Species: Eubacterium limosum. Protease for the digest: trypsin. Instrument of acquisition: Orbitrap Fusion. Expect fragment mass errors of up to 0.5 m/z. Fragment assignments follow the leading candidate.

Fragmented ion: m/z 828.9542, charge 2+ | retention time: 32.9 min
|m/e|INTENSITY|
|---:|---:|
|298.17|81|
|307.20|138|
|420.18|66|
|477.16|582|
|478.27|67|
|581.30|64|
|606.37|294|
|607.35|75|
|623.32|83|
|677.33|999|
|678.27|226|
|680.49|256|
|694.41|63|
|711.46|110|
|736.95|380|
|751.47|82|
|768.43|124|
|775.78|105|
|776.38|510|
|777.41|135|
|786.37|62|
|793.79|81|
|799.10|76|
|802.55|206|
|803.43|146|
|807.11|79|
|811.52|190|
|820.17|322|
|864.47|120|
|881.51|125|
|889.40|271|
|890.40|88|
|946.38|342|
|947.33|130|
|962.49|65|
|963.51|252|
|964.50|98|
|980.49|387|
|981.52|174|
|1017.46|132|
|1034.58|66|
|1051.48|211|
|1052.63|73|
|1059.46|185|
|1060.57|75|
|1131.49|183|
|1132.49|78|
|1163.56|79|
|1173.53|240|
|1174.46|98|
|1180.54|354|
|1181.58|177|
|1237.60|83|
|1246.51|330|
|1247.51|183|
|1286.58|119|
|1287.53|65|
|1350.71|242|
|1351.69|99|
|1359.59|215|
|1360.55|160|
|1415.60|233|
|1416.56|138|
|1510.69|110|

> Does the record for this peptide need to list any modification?
Yes, it carries carbamidomethylation on C14.

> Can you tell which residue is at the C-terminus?
Lysine, K.

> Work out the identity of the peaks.
ion	m/z
y6	677.33
y4	477.16
y7	776.38
b9	980.49
y13^2+	736.95
b11	1180.54
y11	1246.51
p-H2O^2+	820.17
y8	889.40
y12^2+	680.49
b9-NH3	963.51
b13	1350.71
y6 13C	678.27
y12	1359.59
b10	1051.48
y11 13C	1247.51
y10	1131.49
b11 13C	1181.58
b9 13C	981.52
y12 13C	1360.55
y2	307.20
y7 13C	777.41
y9	1017.46
b8	881.51
b7	768.43
b8-NH3	864.47
b14	1510.69
b13 13C	1351.69
b9-NH3 13C	964.50
y8 13C	890.40
b12	1237.60
b6-NH3	623.32
b3	298.17
b11-NH3	1163.56
y10 13C	1132.49
b10 13C	1052.63
y4 13C	478.27
y3	420.18
b10-NH3	1034.58
b9-H2O	962.49

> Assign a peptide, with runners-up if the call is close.
#1 ALILDNQLVAEGIC[+57.0215]K, firm

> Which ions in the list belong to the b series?
b3, b7, b8, b9, b10, b11, b12, b13 and b14.

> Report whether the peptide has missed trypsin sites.
No, none.

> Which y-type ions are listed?
y2, y3, y4, y6, y7, y8, y9, y10, y11, y12 and y13.